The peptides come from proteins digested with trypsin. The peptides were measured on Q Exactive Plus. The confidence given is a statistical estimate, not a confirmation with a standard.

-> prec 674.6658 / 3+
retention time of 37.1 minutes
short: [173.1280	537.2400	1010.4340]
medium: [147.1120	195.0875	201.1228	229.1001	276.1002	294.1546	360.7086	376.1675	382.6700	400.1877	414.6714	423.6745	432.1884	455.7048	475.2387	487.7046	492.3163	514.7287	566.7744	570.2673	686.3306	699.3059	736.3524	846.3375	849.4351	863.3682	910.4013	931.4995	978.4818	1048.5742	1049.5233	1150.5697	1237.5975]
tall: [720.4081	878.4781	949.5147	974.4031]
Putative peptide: GHVFEEM[Oxidation]QVAGTPMFVVK (0.99)
Mods: oxidation on M7; Formula: C91H140N22O26S2; Mass error: +0.3 ppm; Precursor neutral mass: 2020.976 Da; Stretches of unproven order: G1-H2, F4-E5, G11-T12, P13-M14
Identified fragments: y9 949.5147; y8 878.4781; b8 974.4031; y6 720.4081; b6 699.3059; b7 2+ 423.6745; b7 846.3375; b3 294.1546; b2 195.0875; b5 570.2673; y9-H2O 931.4995; b7-H2O 2+ 414.6714; b8 2+ 487.7046; int(PMF) 376.1675; int(PMFV) 475.2387; int(M[Oxidation]Q) 276.1002; y6 2+ 360.7086; y10 1048.5742; int(PM) 229.1001; y1 147.1120; b8-CH4SO 910.4013; y4 492.3163; y3 2+ 173.1280; b9 2+ 537.2400